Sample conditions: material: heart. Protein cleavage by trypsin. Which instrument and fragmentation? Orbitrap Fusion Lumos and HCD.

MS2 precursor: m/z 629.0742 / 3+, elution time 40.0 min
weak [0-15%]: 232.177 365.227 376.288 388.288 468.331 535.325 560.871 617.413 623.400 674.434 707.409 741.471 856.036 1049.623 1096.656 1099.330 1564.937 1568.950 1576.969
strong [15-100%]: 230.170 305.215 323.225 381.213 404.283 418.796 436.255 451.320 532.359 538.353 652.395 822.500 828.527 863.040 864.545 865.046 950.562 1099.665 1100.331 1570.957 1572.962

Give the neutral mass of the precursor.
Taking the proton mass 1.00728 off the m/z and then multiplying by 3 gives 1884.201 Da.

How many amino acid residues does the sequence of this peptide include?
Residues: 9.

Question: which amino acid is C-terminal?
Residue: lysine (K).

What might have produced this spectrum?
[TMTpro]-VK[TMTpro]VQGLNSK[TMTpro] (confidence 99%)

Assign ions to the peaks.
305.215: intact tag
376.288: a1
404.283: b1
418.796: b2 2+
451.320: y1
468.331: b3 2+
532.359: b4 2+
538.353: y2
560.871: b5 2+
617.413: b6 2+
623.400: prec-NH3 3+
652.395: y3
674.434: b7 2+
741.471: y8 2+
822.500: y5
950.562: y6
1049.623: y7

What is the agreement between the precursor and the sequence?
Against the calculated m/z of 629.0732, the error is +1.6 ppm.

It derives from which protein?
Filamin-C (Flnc, Q8VHX6), residues 970 to 978.

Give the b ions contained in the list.
b1, b2, b3, b4, b5, b6 and b7.